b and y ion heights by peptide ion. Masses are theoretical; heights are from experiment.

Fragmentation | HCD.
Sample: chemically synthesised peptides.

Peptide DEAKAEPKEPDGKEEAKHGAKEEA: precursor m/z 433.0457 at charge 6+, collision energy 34
m_z: 219.10, relInt: 30, annotation: y2
m_z: 245.08, relInt: 400, annotation: b2
m_z: 290.49, relInt: 20, annotation: y8^3+
m_z: 314.17, relInt: 150, annotation: y9^3+
m_z: 316.11, relInt: 40, annotation: b3
m_z: 357.18, relInt: 160, annotation: y10^3+
m_z: 371.17, relInt: 790, annotation: b7^2+
m_z: 435.22, relInt: 110, annotation: b8^2+
m_z: 442.89, relInt: 70, annotation: y12^3+
m_z: 444.21, relInt: 80, annotation: b4
m_z: 461.90, relInt: 1000, annotation: y13^3+
m_z: 470.75, relInt: 220, annotation: y9^2+
m_z: 476.24, relInt: 180, annotation: y4
m_z: 499.74, relInt: 50, annotation: b9^2+
m_z: 500.24, relInt: 190, annotation: y14^3+
m_z: 515.25, relInt: 230, annotation: b5
m_z: 532.59, relInt: 510, annotation: y15^3+
m_z: 535.27, relInt: 140, annotation: y10^2+
m_z: 547.27, relInt: 120, annotation: y5
m_z: 548.27, relInt: 80, annotation: b10^2+
m_z: 599.79, relInt: 440, annotation: y11^2+
m_z: 604.29, relInt: 370, annotation: y6
m_z: 618.31, relInt: 110, annotation: y17^3+
m_z: 644.29, relInt: 60, annotation: b6
m_z: 650.66, relInt: 130, annotation: y18^3+
m_z: 692.35, relInt: 120, annotation: y13^2+
m_z: 741.35, relInt: 210, annotation: y7
m_z: 749.86, relInt: 70, annotation: y14^2+
m_z: 798.39, relInt: 120, annotation: y15^2+

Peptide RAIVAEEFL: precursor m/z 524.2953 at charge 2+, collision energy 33
m_z: 132.10, relInt: 160, annotation: y1
m_z: 279.17, relInt: 210, annotation: y2
m_z: 341.23, relInt: 20, annotation: b3
m_z: 440.30, relInt: 100, annotation: b4
m_z: 511.34, relInt: 140, annotation: b5
m_z: 640.38, relInt: 330, annotation: b6
m_z: 769.42, relInt: 1000, annotation: b7
m_z: 916.49, relInt: 190, annotation: b8

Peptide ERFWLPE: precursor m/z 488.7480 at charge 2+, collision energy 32
m_z: 148.06, relInt: 20, annotation: y1
m_z: 245.11, relInt: 1000, annotation: y2
m_z: 286.15, relInt: 40, annotation: b2
m_z: 358.20, relInt: 10, annotation: y3
m_z: 433.22, relInt: 40, annotation: b3
m_z: 619.30, relInt: 300, annotation: b4
m_z: 732.38, relInt: 560, annotation: b5

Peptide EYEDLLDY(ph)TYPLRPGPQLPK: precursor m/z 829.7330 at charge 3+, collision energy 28
m_z: 147.11, relInt: 50, annotation: y1
m_z: 244.17, relInt: 220, annotation: y2
m_z: 293.11, relInt: 130, annotation: b2
m_z: 551.84, relInt: 250, annotation: y10^2+
m_z: 633.37, relInt: 140, annotation: y11^2+
m_z: 683.90, relInt: 140, annotation: y12^2+
m_z: 736.44, relInt: 140, annotation: y7
m_z: 805.41, relInt: 230, annotation: y13^2+
m_z: 862.92, relInt: 1000, annotation: y14^2+
m_z: 892.54, relInt: 50, annotation: y8
m_z: 919.47, relInt: 960, annotation: y15^2+
m_z: 976.01, relInt: 330, annotation: y16^2+
m_z: 1033.52, relInt: 460, annotation: y17^2+
m_z: 1098.04, relInt: 200, annotation: y18^2+
m_z: 1102.67, relInt: 80, annotation: y10

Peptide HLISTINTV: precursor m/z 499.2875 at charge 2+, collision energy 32
m_z: 110.07, relInt: 380, annotation: Imm-H
m_z: 118.09, relInt: 220, annotation: y1
m_z: 219.13, relInt: 630, annotation: y2
m_z: 251.15, relInt: 1000, annotation: b2
m_z: 364.23, relInt: 560, annotation: b3
m_z: 440.75, relInt: 70, annotation: b8^2+
m_z: 451.27, relInt: 150, annotation: b4
m_z: 552.31, relInt: 850, annotation: b5
m_z: 665.40, relInt: 470, annotation: b6
m_z: 779.44, relInt: 560, annotation: b7
m_z: 880.49, relInt: 50, annotation: b8

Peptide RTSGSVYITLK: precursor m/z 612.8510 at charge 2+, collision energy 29
m_z: 147.11, relInt: 650, annotation: y1
m_z: 260.20, relInt: 500, annotation: y2
m_z: 294.66, relInt: 20, annotation: b6^2+
m_z: 361.24, relInt: 550, annotation: y3
m_z: 376.19, relInt: 220, annotation: b7^2+
m_z: 432.73, relInt: 160, annotation: b8^2+
m_z: 474.33, relInt: 120, annotation: y4
m_z: 483.26, relInt: 400, annotation: b9^2+
m_z: 489.24, relInt: 40, annotation: b5
m_z: 588.31, relInt: 580, annotation: b6
m_z: 637.39, relInt: 80, annotation: y5
m_z: 736.46, relInt: 10, annotation: y6
m_z: 751.37, relInt: 1000, annotation: b7
m_z: 864.46, relInt: 820, annotation: b8
m_z: 965.51, relInt: 910, annotation: b9
m_z: 967.55, relInt: 20, annotation: y9
m_z: 1068.59, relInt: 60, annotation: y10
m_z: 1078.59, relInt: 610, annotation: b10

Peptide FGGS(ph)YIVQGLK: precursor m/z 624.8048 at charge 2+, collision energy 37
m_z: 147.11, relInt: 440, annotation: y1
m_z: 205.10, relInt: 590, annotation: b2
m_z: 260.20, relInt: 120, annotation: y2
m_z: 262.12, relInt: 300, annotation: b3
m_z: 317.22, relInt: 550, annotation: y3
m_z: 445.28, relInt: 570, annotation: y4
m_z: 544.35, relInt: 1000, annotation: y5
m_z: 657.43, relInt: 640, annotation: y6
m_z: 820.49, relInt: 230, annotation: y7
m_z: 987.49, relInt: 40, annotation: y8
m_z: 1101.53, relInt: 50, annotation: y10

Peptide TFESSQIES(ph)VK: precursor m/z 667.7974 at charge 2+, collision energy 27
m_z: 147.11, relInt: 220, annotation: y1
m_z: 249.12, relInt: 1000, annotation: b2
m_z: 378.17, relInt: 270, annotation: b3
m_z: 413.18, relInt: 170, annotation: y3
m_z: 465.20, relInt: 130, annotation: b4
m_z: 542.22, relInt: 100, annotation: y4
m_z: 617.27, relInt: 60, annotation: y10^2+
m_z: 655.31, relInt: 180, annotation: y5
m_z: 783.36, relInt: 60, annotation: y6
m_z: 870.40, relInt: 290, annotation: y7
m_z: 957.43, relInt: 900, annotation: y8
m_z: 1086.47, relInt: 910, annotation: y9

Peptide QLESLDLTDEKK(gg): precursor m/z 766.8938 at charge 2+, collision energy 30
m_z: 242.15, relInt: 310, annotation: b2
m_z: 261.16, relInt: 360, annotation: y1
m_z: 371.19, relInt: 230, annotation: b3
m_z: 389.25, relInt: 410, annotation: y2
m_z: 458.22, relInt: 90, annotation: b4
m_z: 518.29, relInt: 450, annotation: y3
m_z: 571.31, relInt: 20, annotation: b5
m_z: 581.80, relInt: 30, annotation: y9^2+
m_z: 633.32, relInt: 340, annotation: y4
m_z: 646.32, relInt: 30, annotation: y10^2+
m_z: 686.34, relInt: 50, annotation: b6
m_z: 734.37, relInt: 690, annotation: y5
m_z: 847.45, relInt: 540, annotation: y6
m_z: 962.48, relInt: 1000, annotation: y7
m_z: 1075.56, relInt: 310, annotation: y8
m_z: 1162.59, relInt: 440, annotation: y9
m_z: 1272.63, relInt: 30, annotation: b11
m_z: 1291.64, relInt: 470, annotation: y10
m_z: 1404.72, relInt: 40, annotation: y11

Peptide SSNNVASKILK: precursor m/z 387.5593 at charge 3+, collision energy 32
m_z: 147.11, relInt: 410, annotation: y1
m_z: 175.07, relInt: 270, annotation: b2
m_z: 260.20, relInt: 310, annotation: y2
m_z: 289.11, relInt: 20, annotation: b3
m_z: 294.71, relInt: 50, annotation: y5^2+
m_z: 330.23, relInt: 110, annotation: y6^2+
m_z: 373.28, relInt: 230, annotation: y3
m_z: 379.76, relInt: 50, annotation: y7^2+
m_z: 403.16, relInt: 160, annotation: b4
m_z: 436.78, relInt: 40, annotation: y8^2+
m_z: 493.80, relInt: 50, annotation: y9^2+
m_z: 501.38, relInt: 100, annotation: y4
m_z: 502.23, relInt: 70, annotation: b5
m_z: 537.32, relInt: 50, annotation: y10^2+
m_z: 588.41, relInt: 390, annotation: y5
m_z: 659.45, relInt: 1000, annotation: y6
m_z: 758.51, relInt: 240, annotation: y7
m_z: 872.56, relInt: 100, annotation: y8

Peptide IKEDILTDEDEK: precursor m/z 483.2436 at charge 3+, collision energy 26
m_z: 147.11, relInt: 30, annotation: y1
m_z: 242.19, relInt: 40, annotation: b2
m_z: 243.63, relInt: 30, annotation: b4^2+
m_z: 276.16, relInt: 170, annotation: y2
m_z: 300.17, relInt: 30, annotation: b5^2+
m_z: 318.13, relInt: 10, annotation: y5^2+
m_z: 356.72, relInt: 20, annotation: b6^2+
m_z: 368.65, relInt: 120, annotation: y6^2+
m_z: 371.23, relInt: 20, annotation: b3
m_z: 391.18, relInt: 60, annotation: y3
m_z: 407.24, relInt: 30, annotation: b7^2+
m_z: 425.20, relInt: 30, annotation: y7^2+
m_z: 486.26, relInt: 230, annotation: b4
m_z: 520.22, relInt: 150, annotation: y4
m_z: 599.34, relInt: 610, annotation: b5
m_z: 635.25, relInt: 390, annotation: y5
m_z: 667.82, relInt: 40, annotation: y11^2+
m_z: 712.42, relInt: 110, annotation: b6
m_z: 736.30, relInt: 1000, annotation: y6
m_z: 813.47, relInt: 10, annotation: b7
m_z: 849.38, relInt: 80, annotation: y7